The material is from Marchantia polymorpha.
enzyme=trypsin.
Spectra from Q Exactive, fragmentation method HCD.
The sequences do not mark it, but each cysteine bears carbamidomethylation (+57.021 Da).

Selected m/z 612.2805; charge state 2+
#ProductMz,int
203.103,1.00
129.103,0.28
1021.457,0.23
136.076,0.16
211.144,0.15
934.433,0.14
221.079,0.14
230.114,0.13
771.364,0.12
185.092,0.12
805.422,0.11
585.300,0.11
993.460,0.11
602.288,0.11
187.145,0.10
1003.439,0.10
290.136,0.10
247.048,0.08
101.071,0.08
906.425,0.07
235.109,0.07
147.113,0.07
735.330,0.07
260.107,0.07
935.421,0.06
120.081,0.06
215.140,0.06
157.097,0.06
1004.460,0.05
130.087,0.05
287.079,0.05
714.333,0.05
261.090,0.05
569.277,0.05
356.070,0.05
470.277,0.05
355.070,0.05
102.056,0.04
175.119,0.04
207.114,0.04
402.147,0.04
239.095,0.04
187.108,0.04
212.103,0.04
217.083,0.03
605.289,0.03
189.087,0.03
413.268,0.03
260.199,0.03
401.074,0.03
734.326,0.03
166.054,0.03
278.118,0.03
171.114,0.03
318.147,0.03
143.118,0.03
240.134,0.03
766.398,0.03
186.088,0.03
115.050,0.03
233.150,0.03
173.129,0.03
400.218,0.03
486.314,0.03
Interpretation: DRVVDEGYSPS
Probability: 99%
PTMs: none
Error: -0.1 ppm
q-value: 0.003
Observed mass: 1222.546 Da
Matched peaks:
imm(E) 102.056
imm(Y) 136.076
y2-H2O 185.092
y2 203.103
y3 290.136
b4 470.277
b5 585.300
b6 714.333
b7 771.364
b8 934.433
a9 993.460
b9-H2O 1003.439
b9 1021.457